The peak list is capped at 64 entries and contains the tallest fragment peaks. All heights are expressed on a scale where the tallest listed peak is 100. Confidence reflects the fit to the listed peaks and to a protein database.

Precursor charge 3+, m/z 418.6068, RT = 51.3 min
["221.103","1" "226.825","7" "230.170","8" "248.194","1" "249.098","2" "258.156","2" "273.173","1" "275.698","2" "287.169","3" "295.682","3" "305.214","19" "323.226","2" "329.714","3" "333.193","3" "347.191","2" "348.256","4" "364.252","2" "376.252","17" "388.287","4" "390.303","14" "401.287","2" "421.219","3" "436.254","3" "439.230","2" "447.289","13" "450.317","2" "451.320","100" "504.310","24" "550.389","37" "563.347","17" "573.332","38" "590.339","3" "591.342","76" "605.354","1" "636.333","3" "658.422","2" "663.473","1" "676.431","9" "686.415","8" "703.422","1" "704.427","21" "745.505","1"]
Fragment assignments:
m/z 275.698: y2++
m/z 305.214: cleaved tag
m/z 348.256: a1+
m/z 376.252: b1+
m/z 447.289: b2+
m/z 451.320: y1+
m/z 504.310: b3+
m/z 550.389: y2+
m/z 563.347: a4+
m/z 573.332: b4-H2O+
m/z 591.342: b4+
m/z 663.473: y3+
m/z 676.431: a5+
m/z 686.415: b5-H2O+
m/z 704.427: b5+
Sequence: (tmtpro)-AAGSLVK(tmtpro) (almost certain)
Modified residues: a TMTpro tag on the N-terminus and a TMTpro tag on K7; Formula: C44[13C]14H102N10[15N]4O15; Calculated monoisotopic mass: 1252.8000 Da; Precursor mass error: -1.2 ppm; Matched intensity: 82%; Bond coverage: 6 of 6; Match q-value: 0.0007; Observed mass: 1252.799 Da; Stretches of unproven order: none

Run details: Proteolysis: trypsin. What were the spectra measured on? Orbitrap Fusion Lumos.